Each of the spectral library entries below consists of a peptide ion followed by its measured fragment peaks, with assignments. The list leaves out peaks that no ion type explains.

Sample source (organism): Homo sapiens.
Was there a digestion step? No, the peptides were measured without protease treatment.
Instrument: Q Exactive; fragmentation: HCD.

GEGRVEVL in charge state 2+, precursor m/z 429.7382
pic 72.082 / 68 [V immonium]
pic 84.045 / 8 [E-H2O immonium]
pic 86.097 / 100 [L/I immonium]
pic 102.055 / 12 [E immonium]
pic 132.102 / 64 [y1]
pic 159.077 / 21 [a2]
pic 187.071 / 14 [b2]
pic 201.123 / 6 [int(VE-CO)]
pic 229.118 / 3 [int(VE)]
pic 231.170 / 10 [y2]
pic 305.651 / 2 [b6-H2O++]
pic 314.656 / 3 [b6++]
pic 364.187 / 2 [b7++]
pic 400.193 / 4 [b4]
pic 442.240 / 5 [int(EGRV)]
pic 499.266 / 4 [b5]
pic 600.310 / 5 [a6]
pic 610.291 / 2 [b6-H2O]
pic 628.304 / 47 [b6]
pic 654.393 / 2 [y6-H2O]
pic 672.404 / 18 [y6]
pic 699.377 / 9 [a7]
pic 727.373 / 32 [b7]
Match confidence: 95%

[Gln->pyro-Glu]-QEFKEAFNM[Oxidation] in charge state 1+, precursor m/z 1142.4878
pic 84.081 / 38 [K-NH3 immonium]
pic 120.081 / 9 [F immonium]
pic 166.053 / 2 [y1]
pic 280.096 / 12 [y2]
pic 329.183 / 4 [int(KEA)]
pic 348.155 / 6 [int(EAF)]
pic 427.164 / 6 [y3]
pic 476.251 / 16 [int(FKEA)]
pic 498.199 / 8 [y4]
pic 516.246 / 11 [b4]
pic 617.290 / 7 [a5]
pic 627.277 / 29 [b5-H2O]
pic 645.289 / 47 [b5]
pic 688.332 / 10 [a6]
pic 698.307 / 2 [b6-H2O]
pic 716.324 / 48 [b6]
pic 755.335 / 10 [y6]
pic 835.399 / 18 [a7]
pic 845.379 / 5 [b7-H2O]
pic 863.393 / 40 [b7]
pic 902.409 / 7 [y7]
pic 949.438 / 6 [a8]
pic 960.412 / 13 [b8-NH3]
pic 977.436 / 21 [b8]
pic 1078.487 / 100 [precursor-CH4SO]
pic 1124.477 / 16 [precursor-H2O]
pic 1125.459 / 15 [precursor-NH3]
Match confidence: 99%

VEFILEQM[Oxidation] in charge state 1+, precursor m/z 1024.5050
pic 72.082 / 27 [V immonium]
pic 84.045 / 8 [E-H2O immonium]
pic 86.097 / 54 [L/I immonium]
pic 101.071 / 16 [Q immonium]
pic 102.056 / 8 [E immonium]
pic 120.081 / 27 [F immonium]
pic 166.053 / 57 [y1]
pic 229.119 / 38 [b2]
pic 276.101 / 46 [y2-H2O]
pic 294.112 / 100 [y2]
pic 356.219 / 8 [int(ILE)]
pic 371.193 / 29 [int(LEQ)]
pic 374.245 / 12 [int(FIL)]
pic 376.187 / 99 [b3]
pic 390.203 / 28 [int(EFI)]
pic 405.144 / 61 [y3-H2O]
pic 423.153 / 23 [y3]
pic 461.276 / 36 [a4]
pic 484.278 / 8 [int(ILEQ)]
pic 489.272 / 69 [b4]
pic 503.287 / 31 [int(EFIL)]
pic 519.217 / 14 [y4-NH3]
pic 536.239 / 63 [y4]
pic 574.360 / 12 [a5]
pic 602.357 / 34 [b5]
pic 649.320 / 16 [y5]
pic 731.401 / 30 [b6]
pic 796.391 / 13 [y6]
pic 859.450 / 7 [b7]
Match confidence: 99%

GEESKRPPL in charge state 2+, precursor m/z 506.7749
pic 84.045 / 2 [E-H2O immonium]
pic 84.081 / 6 [K-NH3 immonium]
pic 86.097 / 8 [L/I immonium]
pic 102.055 / 19 [E immonium]
pic 112.087 / 1 [R-NH3 immonium]
pic 132.102 / 2 [y1]
pic 159.077 / 56 [a2]
pic 169.060 / 2 [b2-H2O]
pic 187.071 / 100 [b2]
pic 216.135 / 9 [int(SK)]
pic 217.082 / 3 [int(ES)]
pic 229.155 / 14 [y2]
pic 231.097 / 2 [int(EE-CO)]
pic 259.093 / 1 [int(EE)]
pic 298.104 / 2 [b3-H2O]
pic 316.114 / 15 [b3]
pic 326.207 / 56 [y3]
pic 349.222 / 23 [y6++]
pic 372.233 / 3 [int(SKR)]
pic 385.135 / 1 [b4-H2O]
pic 403.145 / 5 [b4]
pic 404.738 / 66 [y7-H2O++]
pic 413.743 / 40 [y7++]
pic 469.257 / 14 [y8-H2O++]
pic 478.263 / 12 [y8++]
pic 482.309 / 41 [y4]
pic 497.771 / 28 [precursor-H2O++]
pic 501.280 / 2 [int(ESKR)]
pic 610.402 / 31 [y5]
pic 669.330 / 3 [b6-H2O]
pic 670.322 / 2 [b6-NH3]
pic 679.419 / 3 [y6-H2O]
pic 680.408 / 2 [y6-NH3]
pic 687.340 / 33 [b6]
pic 697.435 / 81 [y6]
pic 784.399 / 5 [b7]
pic 808.470 / 6 [y7-H2O]
pic 826.477 / 62 [y7]
Match confidence: 99%